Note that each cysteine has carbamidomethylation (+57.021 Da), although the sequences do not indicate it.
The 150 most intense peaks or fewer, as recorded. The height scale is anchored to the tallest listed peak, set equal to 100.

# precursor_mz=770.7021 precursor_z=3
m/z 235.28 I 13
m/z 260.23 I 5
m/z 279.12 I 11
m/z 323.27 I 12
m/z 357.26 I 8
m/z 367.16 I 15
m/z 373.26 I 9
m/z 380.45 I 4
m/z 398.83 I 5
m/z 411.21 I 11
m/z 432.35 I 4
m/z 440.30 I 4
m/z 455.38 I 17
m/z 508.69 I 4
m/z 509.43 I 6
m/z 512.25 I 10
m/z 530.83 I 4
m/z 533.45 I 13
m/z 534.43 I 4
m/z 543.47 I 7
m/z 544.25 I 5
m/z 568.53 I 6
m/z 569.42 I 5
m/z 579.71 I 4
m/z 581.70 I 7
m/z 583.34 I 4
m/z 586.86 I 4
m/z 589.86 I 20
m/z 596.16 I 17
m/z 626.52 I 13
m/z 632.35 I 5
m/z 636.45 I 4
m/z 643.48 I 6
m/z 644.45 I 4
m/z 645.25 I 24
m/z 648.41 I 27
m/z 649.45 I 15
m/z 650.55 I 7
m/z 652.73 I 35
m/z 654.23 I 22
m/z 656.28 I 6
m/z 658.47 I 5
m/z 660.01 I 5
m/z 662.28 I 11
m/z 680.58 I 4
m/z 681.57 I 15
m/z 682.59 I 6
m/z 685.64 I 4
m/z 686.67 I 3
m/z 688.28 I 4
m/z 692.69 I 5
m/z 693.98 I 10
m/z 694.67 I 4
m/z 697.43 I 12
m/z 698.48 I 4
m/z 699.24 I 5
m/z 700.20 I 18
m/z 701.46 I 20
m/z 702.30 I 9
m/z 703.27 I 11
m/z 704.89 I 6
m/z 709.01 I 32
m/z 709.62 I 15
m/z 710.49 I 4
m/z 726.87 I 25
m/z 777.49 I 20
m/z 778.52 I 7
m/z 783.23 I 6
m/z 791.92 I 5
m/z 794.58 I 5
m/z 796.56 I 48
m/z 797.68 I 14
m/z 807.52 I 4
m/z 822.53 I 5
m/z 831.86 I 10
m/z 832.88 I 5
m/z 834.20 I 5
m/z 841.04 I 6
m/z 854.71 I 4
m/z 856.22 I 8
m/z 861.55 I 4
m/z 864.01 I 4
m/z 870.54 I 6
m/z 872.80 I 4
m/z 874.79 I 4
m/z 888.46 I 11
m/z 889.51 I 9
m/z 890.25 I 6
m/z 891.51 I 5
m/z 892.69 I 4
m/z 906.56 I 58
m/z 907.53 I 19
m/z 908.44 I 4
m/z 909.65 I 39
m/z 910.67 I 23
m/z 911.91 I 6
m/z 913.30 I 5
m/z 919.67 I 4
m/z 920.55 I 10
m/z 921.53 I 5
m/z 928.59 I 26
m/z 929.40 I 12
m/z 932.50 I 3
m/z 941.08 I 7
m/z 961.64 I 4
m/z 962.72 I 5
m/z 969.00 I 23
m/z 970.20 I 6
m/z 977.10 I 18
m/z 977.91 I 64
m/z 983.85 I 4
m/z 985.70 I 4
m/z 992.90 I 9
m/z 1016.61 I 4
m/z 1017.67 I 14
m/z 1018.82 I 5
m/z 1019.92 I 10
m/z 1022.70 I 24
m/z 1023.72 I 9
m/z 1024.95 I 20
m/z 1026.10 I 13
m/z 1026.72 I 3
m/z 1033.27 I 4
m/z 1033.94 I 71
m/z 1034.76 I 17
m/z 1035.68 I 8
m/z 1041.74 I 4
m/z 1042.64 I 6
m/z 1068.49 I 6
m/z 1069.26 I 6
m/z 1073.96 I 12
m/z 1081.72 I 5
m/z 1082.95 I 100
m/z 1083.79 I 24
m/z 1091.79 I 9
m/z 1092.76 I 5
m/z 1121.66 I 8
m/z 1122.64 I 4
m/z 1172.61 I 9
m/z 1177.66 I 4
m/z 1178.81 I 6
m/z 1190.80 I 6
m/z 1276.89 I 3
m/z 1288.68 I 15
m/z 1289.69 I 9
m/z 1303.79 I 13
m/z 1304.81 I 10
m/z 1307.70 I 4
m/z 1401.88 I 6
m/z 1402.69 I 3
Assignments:
y2 260.23
y3 373.26
y4 533.45
y5 648.41
y6 777.49
y7 906.56
y9 1121.66
y10 1288.68
y11²⁺ 701.46
y13²⁺ 807.52
y16²⁺ 977.91
y17²⁺ 1041.74
b3 357.26
b5 583.34
b6 697.43
b7 796.56
b8 909.65
b8²⁺ 455.38
b9 1022.70
b9²⁺ 512.25
b12²⁺ 703.27
b14²⁺ 831.86
b18²⁺ 1082.95
y8-H2O 1016.61
y11-H3PO4²⁺ 652.73
y12-H3PO4²⁺ 709.01
y16-H3PO4²⁺ 928.59
b11-H3PO4 1178.81
b11-H3PO4²⁺ 589.86
b12-H3PO4²⁺ 654.23
b12-H2O²⁺ 693.98
b14-H3PO4²⁺ 783.23
b17-H3PO4²⁺ 977.10
b18-H3PO4²⁺ 1033.94
y4 M+1 534.43
y5 M+1 649.45
b6 M+1 698.48
b7 M+1 797.68
y7 M+1 907.53
b8 M+1 910.67
b9 M+1 1023.72
y9 M+1 1122.64
y10 M+1 1289.69
Top candidate: DLKPENVLLS[+79.9663]SQEEDCLIK (prob. 0.80) or DLKPENVLLSS[+79.9663]QEEDCLIK (prob. 0.20)
Positional isomers that this scan does not fully resolve.
Protein: Serine/threonine-protein kinase Chk2 (CHEK2, O96017)
Taxon: Homo sapiens
Measured neutral mass: 2309.084 Da

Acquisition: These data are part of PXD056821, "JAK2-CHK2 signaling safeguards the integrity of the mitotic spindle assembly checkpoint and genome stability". The sample was obtained from Homo sapiens. The spectra were recorded on LTQ Orbitrap Elite. Fragment m/z values are accurate only to about 0.5.